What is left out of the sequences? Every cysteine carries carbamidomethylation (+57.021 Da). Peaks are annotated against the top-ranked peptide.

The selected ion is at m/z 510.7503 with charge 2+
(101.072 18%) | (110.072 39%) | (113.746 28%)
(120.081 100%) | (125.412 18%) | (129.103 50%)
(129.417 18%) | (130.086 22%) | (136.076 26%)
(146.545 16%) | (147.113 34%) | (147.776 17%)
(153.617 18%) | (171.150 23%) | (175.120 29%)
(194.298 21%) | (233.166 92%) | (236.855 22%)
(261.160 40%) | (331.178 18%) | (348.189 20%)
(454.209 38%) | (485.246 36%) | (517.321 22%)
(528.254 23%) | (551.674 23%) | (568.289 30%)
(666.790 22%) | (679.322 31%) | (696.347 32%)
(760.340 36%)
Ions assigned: immonium Q 101.072; immonium H 110.072; immonium F 120.081; y1-H2O 129.103; y1-NH3 130.086; y1 147.113; a2 233.166; b2 261.160; y3 348.189; y7++ 454.209; y4 485.246; y6-CH4SO 696.347; b6 760.340
Candidate: LFQM(+15.99)HSNK 0.99
Mods: oxidation on M4
Calculated mass: 1019.4859 Da
Mass error: +0.2 ppm
Bonds covered: 6 of 7
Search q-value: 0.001
From protein: Elongation factor G (fusA, P9WNM7)
Protein positions: 360-367
Residues whose order the peaks leave open: Q3-M4

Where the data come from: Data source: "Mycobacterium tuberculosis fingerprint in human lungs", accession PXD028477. Organisms in this study: Homo sapiens and Mycobacterium tuberculosis H37Rv. EBC lyophilised; 35 µg protein in 5% SDS, TCEP/chloroacetamide, S-Trap trypsin digestion; nanoLC C18 50 cm, 60 min gradient, Q Exactive HF-X DDA top12 HCD; Mascot search against human and M. tuberculosis H37Rv. The sample: material: exhaled breath condensate; extract: total protein, trypsin digest. The enzyme used for digestion was trypsin. Data were collected on Q Exactive HF-X.